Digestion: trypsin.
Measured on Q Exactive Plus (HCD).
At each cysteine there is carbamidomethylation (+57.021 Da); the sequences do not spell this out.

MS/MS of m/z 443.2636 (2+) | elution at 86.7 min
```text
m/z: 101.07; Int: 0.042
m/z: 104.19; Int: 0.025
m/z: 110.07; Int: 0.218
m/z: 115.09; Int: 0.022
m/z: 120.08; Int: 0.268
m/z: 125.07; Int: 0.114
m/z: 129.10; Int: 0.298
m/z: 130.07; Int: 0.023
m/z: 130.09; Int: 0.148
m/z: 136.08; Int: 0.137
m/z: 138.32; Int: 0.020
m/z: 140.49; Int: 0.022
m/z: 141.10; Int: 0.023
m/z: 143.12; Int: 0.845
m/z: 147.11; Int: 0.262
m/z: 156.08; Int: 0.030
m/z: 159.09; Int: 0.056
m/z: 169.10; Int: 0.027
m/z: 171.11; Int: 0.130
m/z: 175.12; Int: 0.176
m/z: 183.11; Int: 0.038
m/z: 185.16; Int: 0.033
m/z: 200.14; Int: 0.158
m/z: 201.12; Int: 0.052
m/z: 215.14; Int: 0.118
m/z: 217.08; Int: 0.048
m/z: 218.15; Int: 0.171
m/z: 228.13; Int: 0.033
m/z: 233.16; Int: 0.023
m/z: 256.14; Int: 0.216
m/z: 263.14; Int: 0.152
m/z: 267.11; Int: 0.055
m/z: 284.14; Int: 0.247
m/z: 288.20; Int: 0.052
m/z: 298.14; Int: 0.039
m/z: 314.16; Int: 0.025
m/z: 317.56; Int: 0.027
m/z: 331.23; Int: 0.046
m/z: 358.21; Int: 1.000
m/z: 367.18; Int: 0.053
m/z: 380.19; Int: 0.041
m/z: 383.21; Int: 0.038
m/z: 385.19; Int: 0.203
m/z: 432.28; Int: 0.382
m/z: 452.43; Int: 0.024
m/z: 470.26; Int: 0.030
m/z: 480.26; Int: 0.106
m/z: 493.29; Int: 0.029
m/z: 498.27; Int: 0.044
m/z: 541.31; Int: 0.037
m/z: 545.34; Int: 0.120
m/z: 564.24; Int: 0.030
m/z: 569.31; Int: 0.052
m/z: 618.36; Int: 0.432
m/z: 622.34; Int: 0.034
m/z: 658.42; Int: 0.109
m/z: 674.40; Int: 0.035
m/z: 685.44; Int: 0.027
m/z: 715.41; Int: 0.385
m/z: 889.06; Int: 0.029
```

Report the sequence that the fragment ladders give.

The neutral mass is 884.513 Da for the 2+ precursor at m/z 443.2636.

Start at 19.018 (water plus a proton) and follow the y series from the C-terminus:
y1 147.11: +128.09 = K
y2 218.15: +71.04 = A
y3 331.23: +113.08 = L/I
y4 432.28: +101.05 = T
y5 618.36: +186.08 = W
y6 715.41: +97.05 = P
Beyond the last y ion, up to the whole peptide (MH+): 170.11 = a gap (could be A + V, or G + L/I, in either order)

That gives <170.11>PWTLAK; these steps do not settle the rest. L stands for leucine or isoleucine, which have the same mass.

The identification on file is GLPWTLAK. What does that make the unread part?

GL weighs 170.106, for the gap of 170.11.
Peptide mass: 884.512 Da (calculated).

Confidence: 99%
Matched peaks: y1 147.11, y2 218.15, y3 331.23, y4 432.28, y5 618.36, y6 715.41, y6^2+ 358.21, b2 171.11, y1-H2O 129.10, y1-NH3 130.09, y2-H2O 200.14, y2-NH3 201.12, a2 143.12, int(TL) 215.14, int(PW-CO) 256.14, int(PW) 284.14, int(PWT-H2O) 367.18, int(PWT) 385.19, int(LPWT) 498.27, int(PWTLA) 569.31, imm W 159.09